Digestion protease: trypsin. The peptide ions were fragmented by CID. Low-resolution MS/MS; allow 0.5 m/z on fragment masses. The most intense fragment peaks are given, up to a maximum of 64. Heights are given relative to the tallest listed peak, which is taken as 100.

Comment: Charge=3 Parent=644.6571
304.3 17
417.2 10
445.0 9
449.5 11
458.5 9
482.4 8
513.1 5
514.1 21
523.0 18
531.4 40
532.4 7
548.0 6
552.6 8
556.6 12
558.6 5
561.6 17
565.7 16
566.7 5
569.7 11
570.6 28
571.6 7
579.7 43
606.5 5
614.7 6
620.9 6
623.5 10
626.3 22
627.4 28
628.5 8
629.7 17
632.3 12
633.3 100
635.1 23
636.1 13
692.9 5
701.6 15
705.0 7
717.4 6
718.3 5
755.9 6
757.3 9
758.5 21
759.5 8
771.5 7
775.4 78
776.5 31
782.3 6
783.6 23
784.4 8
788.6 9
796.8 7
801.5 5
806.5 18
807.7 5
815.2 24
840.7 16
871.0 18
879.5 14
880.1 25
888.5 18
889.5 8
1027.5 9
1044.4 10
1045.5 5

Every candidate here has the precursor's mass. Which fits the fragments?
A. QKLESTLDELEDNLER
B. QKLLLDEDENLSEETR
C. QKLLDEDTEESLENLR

Option A.

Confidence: 99%
Peak annotations: y(6)+ = 775.4, b(10)++ = 579.7, y(4)+ = 531.4, y(6)+ iso1 = 776.5, b(14)++ = 815.2, b(11)-H2O++ = 635.1, y(7)+ = 888.5, b(9)++ = 523.0, y(2)+ = 304.3, b(12)++ = 701.6, b(15)++ = 879.5, b(8)-H2O++ = 449.5, y(10)++ = 623.5, b(9)+ = 1044.4, y(3)+ = 417.2, b(8)++ = 458.5, y(7)++ = 445.0, y(6)-H2O+ = 757.3, b(4)-NH3+ = 482.4, y(7)+ iso1 = 889.5, y(4)+ iso1 = 532.4, y(12)++ = 717.4, b(9)+ iso1 = 1045.5